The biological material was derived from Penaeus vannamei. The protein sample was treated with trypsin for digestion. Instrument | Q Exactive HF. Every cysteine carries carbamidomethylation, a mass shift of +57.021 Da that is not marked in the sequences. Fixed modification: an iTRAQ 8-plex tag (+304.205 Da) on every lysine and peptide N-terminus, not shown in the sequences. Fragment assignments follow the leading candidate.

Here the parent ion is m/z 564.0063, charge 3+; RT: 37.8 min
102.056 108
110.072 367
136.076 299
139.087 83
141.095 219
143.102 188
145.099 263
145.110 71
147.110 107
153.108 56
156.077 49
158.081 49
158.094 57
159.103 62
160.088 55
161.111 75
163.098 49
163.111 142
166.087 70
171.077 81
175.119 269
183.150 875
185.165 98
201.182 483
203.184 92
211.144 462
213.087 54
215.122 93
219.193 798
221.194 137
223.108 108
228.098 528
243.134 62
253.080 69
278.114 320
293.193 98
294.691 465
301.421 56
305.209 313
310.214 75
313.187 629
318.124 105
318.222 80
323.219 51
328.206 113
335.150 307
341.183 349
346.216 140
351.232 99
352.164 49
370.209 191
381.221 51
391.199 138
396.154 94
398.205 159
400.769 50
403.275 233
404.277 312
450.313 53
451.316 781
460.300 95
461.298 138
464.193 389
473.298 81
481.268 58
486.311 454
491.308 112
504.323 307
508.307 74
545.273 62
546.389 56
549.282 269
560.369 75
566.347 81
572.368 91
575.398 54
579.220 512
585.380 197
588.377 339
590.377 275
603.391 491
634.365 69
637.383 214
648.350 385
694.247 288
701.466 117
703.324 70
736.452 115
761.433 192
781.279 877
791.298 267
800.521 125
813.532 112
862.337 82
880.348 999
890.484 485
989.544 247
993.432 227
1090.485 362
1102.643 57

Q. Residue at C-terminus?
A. It is lysine (K).

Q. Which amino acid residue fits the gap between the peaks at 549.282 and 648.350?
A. Between the peaks lies a gap of 99.068, matching valine (V), for which the residue mass is 99.068.

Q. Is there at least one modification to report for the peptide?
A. No.

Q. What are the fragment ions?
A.
- y1+, 451.32
- y2+, 588.38
- y2++, 294.69
- y3+, 701.47
- y3++, 351.23
- y4+, 800.52
- y4++, 400.77
- b2+, 549.28
- b3+, 648.35
- b4+, 761.43
- b5+, 890.48
- b6+, 989.54
- b7+, 1102.64
- Imm-E, 102.06
- Imm-H, 110.07

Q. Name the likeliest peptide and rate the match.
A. EDVIEVIHK [99%]

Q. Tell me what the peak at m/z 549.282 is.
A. The annotation at m/z 549.282 is b2+, which stands for the first 2 residues (ED), charge 1+.

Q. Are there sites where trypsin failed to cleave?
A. No, none.

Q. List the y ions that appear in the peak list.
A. y1, y2, y3 and y4.

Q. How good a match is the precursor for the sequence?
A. Computed m/z 564.0047, giving +2.9 ppm error.